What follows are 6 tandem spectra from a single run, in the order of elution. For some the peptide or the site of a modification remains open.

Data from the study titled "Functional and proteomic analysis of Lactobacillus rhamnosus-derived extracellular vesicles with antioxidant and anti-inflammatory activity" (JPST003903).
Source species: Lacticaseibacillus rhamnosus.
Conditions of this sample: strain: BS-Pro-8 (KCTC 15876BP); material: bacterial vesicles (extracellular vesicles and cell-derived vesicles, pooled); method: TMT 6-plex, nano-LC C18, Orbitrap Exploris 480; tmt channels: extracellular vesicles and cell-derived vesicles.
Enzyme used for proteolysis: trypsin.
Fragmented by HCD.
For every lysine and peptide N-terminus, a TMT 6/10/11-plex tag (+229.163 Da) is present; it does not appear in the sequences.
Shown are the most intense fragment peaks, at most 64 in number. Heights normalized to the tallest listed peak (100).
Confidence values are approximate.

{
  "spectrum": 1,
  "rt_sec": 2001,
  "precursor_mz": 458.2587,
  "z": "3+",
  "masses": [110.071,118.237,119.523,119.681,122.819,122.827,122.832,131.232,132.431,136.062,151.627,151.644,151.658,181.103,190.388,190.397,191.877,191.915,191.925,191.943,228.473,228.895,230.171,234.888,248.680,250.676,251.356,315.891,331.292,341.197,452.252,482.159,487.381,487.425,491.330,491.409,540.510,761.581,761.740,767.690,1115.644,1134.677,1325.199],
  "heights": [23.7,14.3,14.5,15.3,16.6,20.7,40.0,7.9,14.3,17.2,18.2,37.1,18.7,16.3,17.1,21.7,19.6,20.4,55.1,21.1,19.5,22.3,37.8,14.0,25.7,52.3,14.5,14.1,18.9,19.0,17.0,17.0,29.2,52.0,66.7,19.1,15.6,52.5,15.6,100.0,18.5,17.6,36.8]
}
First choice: none found

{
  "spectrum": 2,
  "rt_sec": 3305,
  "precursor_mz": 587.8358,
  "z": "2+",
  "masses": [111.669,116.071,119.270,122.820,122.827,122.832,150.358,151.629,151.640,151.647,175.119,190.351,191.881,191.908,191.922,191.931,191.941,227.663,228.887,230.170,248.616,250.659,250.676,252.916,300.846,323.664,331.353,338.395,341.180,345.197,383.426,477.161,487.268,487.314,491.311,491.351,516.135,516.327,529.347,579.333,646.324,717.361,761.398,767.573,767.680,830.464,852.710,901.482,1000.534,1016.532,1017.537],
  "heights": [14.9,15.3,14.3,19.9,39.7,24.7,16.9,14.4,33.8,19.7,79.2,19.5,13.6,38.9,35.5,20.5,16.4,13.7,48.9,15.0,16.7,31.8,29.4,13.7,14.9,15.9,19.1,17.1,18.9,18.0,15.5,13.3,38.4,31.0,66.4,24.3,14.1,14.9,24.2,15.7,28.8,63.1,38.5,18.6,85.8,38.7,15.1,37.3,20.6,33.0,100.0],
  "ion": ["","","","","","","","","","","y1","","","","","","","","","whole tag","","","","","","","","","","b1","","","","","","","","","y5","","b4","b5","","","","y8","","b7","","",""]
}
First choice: DTAEAIAVR
Confidence: 0.65

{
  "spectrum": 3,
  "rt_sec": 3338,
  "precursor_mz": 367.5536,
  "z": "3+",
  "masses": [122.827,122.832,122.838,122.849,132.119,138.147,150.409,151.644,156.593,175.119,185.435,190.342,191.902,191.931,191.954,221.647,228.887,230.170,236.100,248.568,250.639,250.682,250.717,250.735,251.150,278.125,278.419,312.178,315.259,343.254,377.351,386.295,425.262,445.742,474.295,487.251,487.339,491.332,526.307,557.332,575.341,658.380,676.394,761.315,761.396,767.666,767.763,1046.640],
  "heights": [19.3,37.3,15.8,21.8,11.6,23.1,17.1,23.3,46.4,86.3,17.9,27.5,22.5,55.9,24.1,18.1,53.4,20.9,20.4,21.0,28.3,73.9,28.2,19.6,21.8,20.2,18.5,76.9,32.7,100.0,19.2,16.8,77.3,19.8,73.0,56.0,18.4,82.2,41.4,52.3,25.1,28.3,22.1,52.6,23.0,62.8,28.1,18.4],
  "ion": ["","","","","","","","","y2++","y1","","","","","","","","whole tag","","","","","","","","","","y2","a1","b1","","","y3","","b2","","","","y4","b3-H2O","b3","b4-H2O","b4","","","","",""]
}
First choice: LMTTLHR
Confidence: 0.90
Molecular formula: C45[13C]4H86N13[15N]O12S

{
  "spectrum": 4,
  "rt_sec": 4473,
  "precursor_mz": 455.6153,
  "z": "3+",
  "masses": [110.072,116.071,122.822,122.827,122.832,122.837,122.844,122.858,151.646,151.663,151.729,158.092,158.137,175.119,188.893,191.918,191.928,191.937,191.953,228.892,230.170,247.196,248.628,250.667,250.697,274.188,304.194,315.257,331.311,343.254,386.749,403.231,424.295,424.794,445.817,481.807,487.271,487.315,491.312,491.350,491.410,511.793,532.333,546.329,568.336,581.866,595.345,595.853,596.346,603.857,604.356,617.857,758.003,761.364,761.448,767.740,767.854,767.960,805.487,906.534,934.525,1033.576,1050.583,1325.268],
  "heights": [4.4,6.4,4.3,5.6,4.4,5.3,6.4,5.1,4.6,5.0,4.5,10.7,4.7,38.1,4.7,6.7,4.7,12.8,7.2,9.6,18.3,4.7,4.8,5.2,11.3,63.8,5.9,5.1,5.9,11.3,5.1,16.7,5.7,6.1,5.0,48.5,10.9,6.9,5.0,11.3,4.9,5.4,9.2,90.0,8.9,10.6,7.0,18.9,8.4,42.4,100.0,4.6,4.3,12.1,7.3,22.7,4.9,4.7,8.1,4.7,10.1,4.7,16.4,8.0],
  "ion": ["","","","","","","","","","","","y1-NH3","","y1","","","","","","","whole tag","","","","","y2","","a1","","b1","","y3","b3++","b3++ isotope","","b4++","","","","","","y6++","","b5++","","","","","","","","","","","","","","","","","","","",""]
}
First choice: LFKDEVR
Confidence: 0.75

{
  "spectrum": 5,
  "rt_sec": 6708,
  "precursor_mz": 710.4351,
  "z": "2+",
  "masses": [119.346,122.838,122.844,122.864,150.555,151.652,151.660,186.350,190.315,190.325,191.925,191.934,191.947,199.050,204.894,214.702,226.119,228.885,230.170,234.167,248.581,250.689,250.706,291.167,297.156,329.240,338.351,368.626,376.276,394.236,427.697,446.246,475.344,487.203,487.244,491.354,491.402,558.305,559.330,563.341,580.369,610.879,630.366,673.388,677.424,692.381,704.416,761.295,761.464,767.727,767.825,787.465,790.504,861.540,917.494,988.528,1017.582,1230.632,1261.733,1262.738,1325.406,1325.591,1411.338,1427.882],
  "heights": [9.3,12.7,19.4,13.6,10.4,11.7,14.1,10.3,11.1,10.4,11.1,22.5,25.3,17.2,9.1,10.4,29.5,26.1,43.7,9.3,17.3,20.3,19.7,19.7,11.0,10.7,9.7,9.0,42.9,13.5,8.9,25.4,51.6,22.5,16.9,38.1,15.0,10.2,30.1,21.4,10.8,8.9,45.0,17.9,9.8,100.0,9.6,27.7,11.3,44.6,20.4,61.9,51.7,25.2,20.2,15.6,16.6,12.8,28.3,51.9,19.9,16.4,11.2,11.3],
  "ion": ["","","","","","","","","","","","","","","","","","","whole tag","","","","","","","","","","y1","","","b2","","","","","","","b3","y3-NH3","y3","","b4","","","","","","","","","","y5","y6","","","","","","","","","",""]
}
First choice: SEIAPLGFK
Confidence: 0.65

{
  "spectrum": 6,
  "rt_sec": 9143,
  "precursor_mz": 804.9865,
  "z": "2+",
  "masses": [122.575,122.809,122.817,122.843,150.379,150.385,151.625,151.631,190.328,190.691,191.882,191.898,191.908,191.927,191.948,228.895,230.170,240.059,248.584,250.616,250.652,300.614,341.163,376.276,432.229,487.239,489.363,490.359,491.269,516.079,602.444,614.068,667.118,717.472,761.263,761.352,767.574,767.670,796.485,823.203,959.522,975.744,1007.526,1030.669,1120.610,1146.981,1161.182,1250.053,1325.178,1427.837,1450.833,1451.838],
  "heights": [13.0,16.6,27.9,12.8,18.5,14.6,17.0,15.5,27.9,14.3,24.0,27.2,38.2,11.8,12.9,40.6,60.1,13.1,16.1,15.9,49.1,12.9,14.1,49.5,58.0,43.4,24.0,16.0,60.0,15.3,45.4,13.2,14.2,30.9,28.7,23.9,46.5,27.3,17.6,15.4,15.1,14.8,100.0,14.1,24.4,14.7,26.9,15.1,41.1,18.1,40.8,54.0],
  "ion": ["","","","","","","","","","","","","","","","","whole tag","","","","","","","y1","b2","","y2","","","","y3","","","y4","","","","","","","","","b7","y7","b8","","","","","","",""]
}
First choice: SDFSLLDILK
Confidence: 0.85
Molecular formula: C69[13C]8H127N13[15N]2O21
Source protein: 5-methyltetrahydropteroyltriglutamate--homocysteine methyltransferase (metE, A0AAX0K427)
Taxon: Lacticaseibacillus rhamnosus